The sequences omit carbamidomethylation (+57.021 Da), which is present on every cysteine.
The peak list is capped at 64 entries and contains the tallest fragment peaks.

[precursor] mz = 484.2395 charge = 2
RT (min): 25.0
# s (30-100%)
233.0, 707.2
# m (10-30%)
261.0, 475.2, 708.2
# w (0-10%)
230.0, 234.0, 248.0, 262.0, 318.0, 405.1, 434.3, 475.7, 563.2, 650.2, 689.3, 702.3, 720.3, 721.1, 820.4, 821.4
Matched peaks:
m/z 248.0: y2 +TK
m/z 563.2: y5 +EAD
m/z 650.2: y6 +S
m/z 707.2: y7 +G
m/z 820.4: y8 +L
m/z 261.0: b2 +FL
m/z 318.0: b3 +G
m/z 405.1: b4 +S
m/z 720.3: b7 +EAD
m/z 230.0: y2-H2O
m/z 689.3: y7-H2O
m/z 233.0: a2
m/z 475.2: precursor-H2O^2+
m/z 708.2: y7 13C
m/z 721.1: b7 13C
Proposed sequence: FLGSEADTK (99%)
Formula: C42H66N10O16
Mass error: -1.4 ppm
Explained intensity: 94%
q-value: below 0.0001
Order taken from the database: E5-D7, T8-K9

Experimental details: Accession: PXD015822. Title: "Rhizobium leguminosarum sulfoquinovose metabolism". Material from Rhizobium cf. leguminosarum was analysed. Experimental condition: material: whole cell lysate; treatment: sulfoquinovose. The digestion used trypsin. Mass spectrometer: LTQ Orbitrap Elite. Fragmentation method: CID. Expect fragment mass errors of up to 0.5 m/z.